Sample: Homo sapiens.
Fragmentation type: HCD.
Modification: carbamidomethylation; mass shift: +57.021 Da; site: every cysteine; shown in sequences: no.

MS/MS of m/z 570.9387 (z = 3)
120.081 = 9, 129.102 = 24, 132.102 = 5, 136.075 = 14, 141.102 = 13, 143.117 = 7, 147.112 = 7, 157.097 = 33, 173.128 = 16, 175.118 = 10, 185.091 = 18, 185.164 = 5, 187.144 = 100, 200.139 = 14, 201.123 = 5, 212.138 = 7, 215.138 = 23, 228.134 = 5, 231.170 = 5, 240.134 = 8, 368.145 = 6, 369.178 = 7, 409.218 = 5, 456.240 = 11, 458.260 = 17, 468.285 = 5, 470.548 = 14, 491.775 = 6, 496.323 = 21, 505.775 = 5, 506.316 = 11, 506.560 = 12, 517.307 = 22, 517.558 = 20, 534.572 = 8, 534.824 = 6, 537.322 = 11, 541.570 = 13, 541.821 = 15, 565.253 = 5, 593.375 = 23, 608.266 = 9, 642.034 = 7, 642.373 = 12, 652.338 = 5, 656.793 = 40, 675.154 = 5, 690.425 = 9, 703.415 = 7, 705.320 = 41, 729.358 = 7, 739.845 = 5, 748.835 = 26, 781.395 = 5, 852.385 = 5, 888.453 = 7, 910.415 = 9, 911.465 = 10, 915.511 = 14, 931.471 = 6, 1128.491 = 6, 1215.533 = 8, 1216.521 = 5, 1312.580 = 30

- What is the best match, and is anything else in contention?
  TISPPSSMEEDKFSR, 99%

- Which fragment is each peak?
  120.081 is immonium F, 157.097 is internal SP-CO, 173.128 is internal IS-CO, 175.118 is y1, 185.091 is internal SP, 187.144 is a2, 201.123 is internal IS, 215.138 is b2, 369.178 is internal SPPS, 409.218 is y3, 470.548 is y12^3+, 608.266 is y10^2+, 652.338 is y5, 656.793 is y11^2+, 705.320 is y12^2+, 748.835 is y13^2+, 910.415 is y7, 1128.491 is y9, 1215.533 is y10, 1312.580 is y11